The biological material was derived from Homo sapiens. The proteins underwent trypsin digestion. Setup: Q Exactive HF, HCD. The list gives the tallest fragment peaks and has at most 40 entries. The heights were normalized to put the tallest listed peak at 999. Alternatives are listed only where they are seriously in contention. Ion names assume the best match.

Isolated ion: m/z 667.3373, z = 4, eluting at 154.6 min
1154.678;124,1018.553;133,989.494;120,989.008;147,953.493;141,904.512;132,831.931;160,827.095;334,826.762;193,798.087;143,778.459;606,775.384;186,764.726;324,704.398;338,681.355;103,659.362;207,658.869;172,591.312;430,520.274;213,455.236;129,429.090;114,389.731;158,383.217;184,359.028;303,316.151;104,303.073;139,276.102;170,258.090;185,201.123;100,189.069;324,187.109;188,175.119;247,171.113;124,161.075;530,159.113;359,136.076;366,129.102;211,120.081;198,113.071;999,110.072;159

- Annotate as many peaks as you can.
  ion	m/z
y1	175.119
y3	383.217
y4	520.274
y5	591.312
y6	704.398
y8	904.512
y9	1018.553
y12++	681.355
y14++	775.384
y15++	831.931
y17++	953.493
y18++	989.008
y21+++	764.726
y23+++	826.762
b2	189.069
b3	276.102
b3-H2O	258.090
a2	161.075
int(SV-CO)	159.113
int(SV)	187.109
int(LS)	201.123
int(SDL)	316.151
Imm-H	110.072
y23+++ isotope	827.095

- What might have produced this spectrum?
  {"GMSVSDLADKLSTDDLNSLIAHAHR": 0.99}

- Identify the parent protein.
  MICOS complex subunit MIC60 (IMMT, Q16891), residues 386 to 410.

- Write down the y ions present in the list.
  y1, y3, y4, y5, y6, y8, y9, y12, y14, y15, y17, y18, y21 and y23.

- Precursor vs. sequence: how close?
  That is an error of +2.7 ppm, since the calculated m/z is 667.3355.

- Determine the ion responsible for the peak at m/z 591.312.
  The signal at m/z 591.312 corresponds to y5, namely the last 5 residues (AHAHR), charge 1+.